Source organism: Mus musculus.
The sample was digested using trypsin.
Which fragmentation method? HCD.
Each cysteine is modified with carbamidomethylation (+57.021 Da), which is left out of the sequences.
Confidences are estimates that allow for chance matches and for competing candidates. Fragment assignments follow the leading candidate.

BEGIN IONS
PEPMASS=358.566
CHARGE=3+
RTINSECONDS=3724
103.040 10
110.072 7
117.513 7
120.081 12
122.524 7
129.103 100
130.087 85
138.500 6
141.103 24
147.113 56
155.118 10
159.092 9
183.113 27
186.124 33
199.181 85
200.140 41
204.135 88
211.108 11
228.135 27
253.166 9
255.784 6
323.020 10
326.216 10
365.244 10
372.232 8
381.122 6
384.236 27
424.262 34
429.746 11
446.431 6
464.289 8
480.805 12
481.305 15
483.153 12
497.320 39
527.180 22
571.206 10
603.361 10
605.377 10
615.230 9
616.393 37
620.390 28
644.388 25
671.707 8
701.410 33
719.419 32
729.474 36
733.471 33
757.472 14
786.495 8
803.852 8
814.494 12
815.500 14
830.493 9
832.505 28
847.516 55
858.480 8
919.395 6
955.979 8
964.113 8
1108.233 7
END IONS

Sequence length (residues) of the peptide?
Residues: 9.

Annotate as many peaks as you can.
147.113 → y_1+
204.135 → y_2+
464.289 → y_4+
620.390 → y_5+
733.471 → y_6+
847.516 → y_7+
424.262 → y_7++
480.805 → y_8++
757.472 → b_6+
129.103 → y_1-H2O+
130.087 → y_1-NH3+
186.124 → y_2-H2O+
603.361 → y_5-NH3+
830.493 → y_7-NH3+
199.181 → a_2+
729.474 → a_6+
384.236 → internal-NLR
497.320 → internal-LNLR
120.081 → imm F

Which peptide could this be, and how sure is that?
- ILNLRFLGK [confident]

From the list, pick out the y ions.
y1, y2, y4, y5, y6, y7 and y8.